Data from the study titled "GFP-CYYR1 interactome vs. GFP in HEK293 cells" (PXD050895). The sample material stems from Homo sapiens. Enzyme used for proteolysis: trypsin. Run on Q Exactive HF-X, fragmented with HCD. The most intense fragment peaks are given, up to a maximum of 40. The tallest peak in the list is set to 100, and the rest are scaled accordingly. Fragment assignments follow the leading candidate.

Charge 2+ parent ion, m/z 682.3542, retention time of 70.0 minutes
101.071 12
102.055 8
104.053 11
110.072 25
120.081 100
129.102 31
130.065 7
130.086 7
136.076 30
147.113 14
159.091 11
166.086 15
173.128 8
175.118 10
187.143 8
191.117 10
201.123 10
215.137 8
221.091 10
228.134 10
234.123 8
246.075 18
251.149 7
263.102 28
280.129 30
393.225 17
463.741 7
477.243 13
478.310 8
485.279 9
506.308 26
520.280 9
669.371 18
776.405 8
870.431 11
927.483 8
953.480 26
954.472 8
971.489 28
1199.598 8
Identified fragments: y1 at 166.086, y2 at 280.129, b4 at 393.225, b5 at 506.308, b6 at 669.371, b9 at 971.489, y2-NH3 at 263.102, b9-H2O at 953.480, b9-NH3 at 954.472, a5 at 478.310, internal-TL-CO at 187.143, internal-TL at 215.137, internal-LN at 228.134, internal-LH at 251.149, imm. H at 110.072, imm. F at 120.081, imm. Y at 136.076
Best candidate: AALHLYSNTLNF (prob. 0.99)
Modified residues: none
Chemical formula: C63H94N16O18
Precursor mass error: +0.5 ppm
Bonds covered: 6 of 11
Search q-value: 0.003
Source protein: N-alpha-acetyltransferase 10 (NAA10, P41227)
Peptide ends: one end was not made by the enzyme